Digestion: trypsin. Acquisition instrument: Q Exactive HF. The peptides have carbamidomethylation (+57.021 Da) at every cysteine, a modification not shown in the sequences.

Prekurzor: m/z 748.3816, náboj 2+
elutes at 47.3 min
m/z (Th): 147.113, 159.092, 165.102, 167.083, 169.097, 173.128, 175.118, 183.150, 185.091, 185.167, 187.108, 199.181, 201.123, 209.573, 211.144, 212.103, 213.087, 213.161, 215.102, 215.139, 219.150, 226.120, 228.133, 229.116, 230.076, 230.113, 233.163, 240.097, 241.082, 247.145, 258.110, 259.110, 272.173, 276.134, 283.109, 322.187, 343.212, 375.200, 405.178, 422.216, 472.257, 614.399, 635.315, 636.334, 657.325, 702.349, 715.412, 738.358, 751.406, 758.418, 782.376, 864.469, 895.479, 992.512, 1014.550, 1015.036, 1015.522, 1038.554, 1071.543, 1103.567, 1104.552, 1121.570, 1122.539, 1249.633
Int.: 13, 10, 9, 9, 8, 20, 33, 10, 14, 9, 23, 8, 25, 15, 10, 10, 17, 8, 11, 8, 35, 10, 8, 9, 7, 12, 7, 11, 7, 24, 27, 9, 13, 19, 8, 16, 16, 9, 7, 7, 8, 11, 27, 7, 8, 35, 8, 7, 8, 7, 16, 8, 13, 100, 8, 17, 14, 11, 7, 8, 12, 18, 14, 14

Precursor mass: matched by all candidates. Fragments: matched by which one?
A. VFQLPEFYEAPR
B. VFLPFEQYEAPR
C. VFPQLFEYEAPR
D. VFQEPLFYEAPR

D, peptide VFQEPLFYEAPR. Matches (b and y ions) = 10 for A, 7 for B, 7 for C and 12 for D.

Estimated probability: 99%
What each peak is: 175.118 y1, 219.150 a2, 247.145 b2, 272.173 y2, 343.212 y3, 375.200 b3, 405.178 internal-FQE, 472.257 y4, 635.315 y5, 782.376 y6, 895.479 y7, 992.512 y8, 1103.567 y9-H2O, 1104.552 y9-NH3, 1121.570 y9, 1249.633 y10